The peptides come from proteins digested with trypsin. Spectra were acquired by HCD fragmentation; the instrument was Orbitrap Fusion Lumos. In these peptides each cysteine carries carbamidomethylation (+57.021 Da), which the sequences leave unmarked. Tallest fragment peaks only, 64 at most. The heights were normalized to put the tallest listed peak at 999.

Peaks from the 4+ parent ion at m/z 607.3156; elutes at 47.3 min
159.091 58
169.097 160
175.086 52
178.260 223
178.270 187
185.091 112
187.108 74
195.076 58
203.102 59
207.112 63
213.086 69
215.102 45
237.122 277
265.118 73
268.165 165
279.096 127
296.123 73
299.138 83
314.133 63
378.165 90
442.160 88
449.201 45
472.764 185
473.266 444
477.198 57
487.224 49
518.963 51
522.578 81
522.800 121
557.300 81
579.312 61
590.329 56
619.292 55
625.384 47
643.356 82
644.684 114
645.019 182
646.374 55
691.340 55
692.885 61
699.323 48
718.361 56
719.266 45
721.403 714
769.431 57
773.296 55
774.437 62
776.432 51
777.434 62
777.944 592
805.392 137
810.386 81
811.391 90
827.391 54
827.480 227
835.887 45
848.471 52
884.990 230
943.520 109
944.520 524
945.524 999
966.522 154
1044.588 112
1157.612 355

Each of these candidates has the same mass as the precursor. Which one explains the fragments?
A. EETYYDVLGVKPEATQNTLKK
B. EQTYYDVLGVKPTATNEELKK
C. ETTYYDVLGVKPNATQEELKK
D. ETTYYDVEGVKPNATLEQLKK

C, ETTYYDVLGVKPNATQEELKK. Counting the matched b and y ions gives 0 for A, 1 for B, 15 for C and 10 for D.

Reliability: confident
Labelled peaks: 721.403 y13++, 777.944 y14++, 1157.612 y10, 884.990 y16++, 827.480 y15++, 645.019 y17+++ iso1, 966.522 y17++, 644.684 y17+++, 378.165 int. YDV, 442.160 int. YYD, 643.356 y11++, 213.086 b2-H2O, 314.133 b3-H2O, 774.437 y6, 579.312 y10++, 692.885 y12++, 203.102 a2, 477.198 b4-H2O, 769.431 y14-NH3++, 590.329 y16+++, 646.374 y5, 773.296 b6, 518.963 y14+++